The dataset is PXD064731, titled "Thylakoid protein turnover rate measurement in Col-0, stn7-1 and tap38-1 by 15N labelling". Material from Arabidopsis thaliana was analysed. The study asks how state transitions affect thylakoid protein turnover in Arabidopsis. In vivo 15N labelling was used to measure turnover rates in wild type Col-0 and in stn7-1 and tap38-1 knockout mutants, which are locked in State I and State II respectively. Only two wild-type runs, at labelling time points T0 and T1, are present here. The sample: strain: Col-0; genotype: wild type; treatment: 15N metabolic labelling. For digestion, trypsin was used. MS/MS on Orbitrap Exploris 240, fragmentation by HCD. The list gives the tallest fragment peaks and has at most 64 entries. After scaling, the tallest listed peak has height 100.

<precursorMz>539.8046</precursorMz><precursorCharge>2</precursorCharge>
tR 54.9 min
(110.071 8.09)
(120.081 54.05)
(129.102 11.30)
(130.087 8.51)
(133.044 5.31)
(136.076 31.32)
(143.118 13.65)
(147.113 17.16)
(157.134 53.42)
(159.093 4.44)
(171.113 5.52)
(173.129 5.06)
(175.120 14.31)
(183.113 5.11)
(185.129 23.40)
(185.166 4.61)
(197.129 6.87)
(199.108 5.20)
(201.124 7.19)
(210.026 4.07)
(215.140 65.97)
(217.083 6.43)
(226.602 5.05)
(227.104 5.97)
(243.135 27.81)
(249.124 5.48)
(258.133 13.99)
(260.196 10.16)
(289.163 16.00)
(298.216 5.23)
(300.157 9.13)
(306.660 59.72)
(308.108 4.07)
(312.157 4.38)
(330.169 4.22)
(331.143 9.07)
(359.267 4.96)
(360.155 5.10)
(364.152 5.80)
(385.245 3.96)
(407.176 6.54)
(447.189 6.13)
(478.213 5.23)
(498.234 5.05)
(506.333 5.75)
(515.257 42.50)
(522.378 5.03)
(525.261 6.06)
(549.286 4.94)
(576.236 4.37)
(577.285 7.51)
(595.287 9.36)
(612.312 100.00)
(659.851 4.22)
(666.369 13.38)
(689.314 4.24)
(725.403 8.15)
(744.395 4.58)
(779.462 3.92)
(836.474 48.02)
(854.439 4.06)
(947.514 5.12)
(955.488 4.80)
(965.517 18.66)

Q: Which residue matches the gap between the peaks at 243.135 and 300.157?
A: The gap comes to 57.022. The residue that fits is glycine (G), residue mass 57.021.

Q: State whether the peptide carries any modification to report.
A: Modified: yes (carbamidomethylation on C5).

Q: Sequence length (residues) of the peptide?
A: Residues: 9.

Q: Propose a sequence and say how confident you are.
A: LEGLC[Carbamidomethyl]FVLK
Confidence: 0.99

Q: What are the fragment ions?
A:
m/z 147.113: y1+
m/z 260.196: y2+
m/z 359.267: y3+
m/z 506.333: y4+
m/z 666.369: y5+
m/z 836.474: y7+
m/z 965.517: y8+
m/z 243.135: b2+
m/z 300.157: b3+
m/z 129.102: y1-H2O+
m/z 130.087: y1-NH3+
m/z 947.514: y8-H2O+
m/z 215.140: a2+
m/z 331.143: int(GLC[Carbamidomethyl])
m/z 407.176: int(C[Carbamidomethyl]FV)
m/z 478.213: int(GLC[Carbamidomethyl]F)
m/z 120.081: immonium F
m/z 133.044: immonium C(cam)

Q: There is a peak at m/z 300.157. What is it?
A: The ion observed at m/z 300.157 is b3+. It represents the first 3 residues (LEG), charge 1+.

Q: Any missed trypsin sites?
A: Count: 0.